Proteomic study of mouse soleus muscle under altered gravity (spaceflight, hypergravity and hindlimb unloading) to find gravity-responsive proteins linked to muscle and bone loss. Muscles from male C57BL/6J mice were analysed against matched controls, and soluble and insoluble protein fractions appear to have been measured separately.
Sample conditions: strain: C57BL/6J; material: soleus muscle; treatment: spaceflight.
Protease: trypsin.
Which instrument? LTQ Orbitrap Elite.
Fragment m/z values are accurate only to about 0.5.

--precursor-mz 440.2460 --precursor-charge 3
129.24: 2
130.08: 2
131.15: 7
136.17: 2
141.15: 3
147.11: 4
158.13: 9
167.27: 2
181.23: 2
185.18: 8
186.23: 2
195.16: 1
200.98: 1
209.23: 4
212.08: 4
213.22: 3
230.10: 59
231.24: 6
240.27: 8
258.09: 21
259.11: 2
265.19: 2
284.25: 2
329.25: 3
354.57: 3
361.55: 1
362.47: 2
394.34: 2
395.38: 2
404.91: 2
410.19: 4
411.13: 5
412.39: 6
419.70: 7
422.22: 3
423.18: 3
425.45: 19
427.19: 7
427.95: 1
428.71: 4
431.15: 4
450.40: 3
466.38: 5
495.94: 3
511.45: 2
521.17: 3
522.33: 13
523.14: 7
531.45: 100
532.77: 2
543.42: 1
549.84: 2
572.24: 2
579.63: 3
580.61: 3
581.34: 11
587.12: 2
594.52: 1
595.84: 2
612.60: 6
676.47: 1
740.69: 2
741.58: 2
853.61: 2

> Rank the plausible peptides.
1. [+57.0215]-TVAHIQTVQHK	85%

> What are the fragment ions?
531.45: y9++; 230.10: a2; 258.09: b2; 522.33: y9-H2O++; 240.27: b2-H2O; 131.15: a1; 612.60: y5; 412.39: y3; 466.38: b4; 147.11: y1; 495.94: y8++; 579.63: b5; 329.25: b3; 853.61: y7; 587.12: b10++